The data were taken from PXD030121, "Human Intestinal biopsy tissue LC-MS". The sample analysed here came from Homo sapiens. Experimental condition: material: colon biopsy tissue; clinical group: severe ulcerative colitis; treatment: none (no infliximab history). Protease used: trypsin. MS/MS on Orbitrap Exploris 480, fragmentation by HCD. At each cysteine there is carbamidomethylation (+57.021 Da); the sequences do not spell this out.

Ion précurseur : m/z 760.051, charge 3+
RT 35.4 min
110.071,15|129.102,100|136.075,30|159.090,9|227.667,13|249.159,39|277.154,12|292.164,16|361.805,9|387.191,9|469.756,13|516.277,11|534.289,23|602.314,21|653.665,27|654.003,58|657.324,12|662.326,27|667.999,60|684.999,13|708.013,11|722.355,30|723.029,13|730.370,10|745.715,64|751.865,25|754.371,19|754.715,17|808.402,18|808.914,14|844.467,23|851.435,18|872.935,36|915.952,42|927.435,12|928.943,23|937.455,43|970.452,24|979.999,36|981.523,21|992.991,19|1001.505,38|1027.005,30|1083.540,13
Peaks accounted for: 602.314 is y5+, 844.467 is y7+ +AK[Carbamyl], 981.523 is y8+ +H, 751.865 is y12++, 808.402 is y13++ +L, 872.935 is y14++ +E, 937.455 is y15++ +E, 1001.505 is y16++ +K, 667.999 is y16+++, 722.355 is y17+++ +Y, 277.154 is b2+ +LY, 534.289 is b4+ +KE, 928.943 is y15-NH3++, 992.991 is y16-NH3++, 516.277 is b4-H2O+, 249.159 is a2+, 754.371 is p-NH3+++, 110.071 is immonium H, 136.075 is immonium Y
What it could be:
  LYKEELEQTYHAK[Carbamyl]LENAR: less likely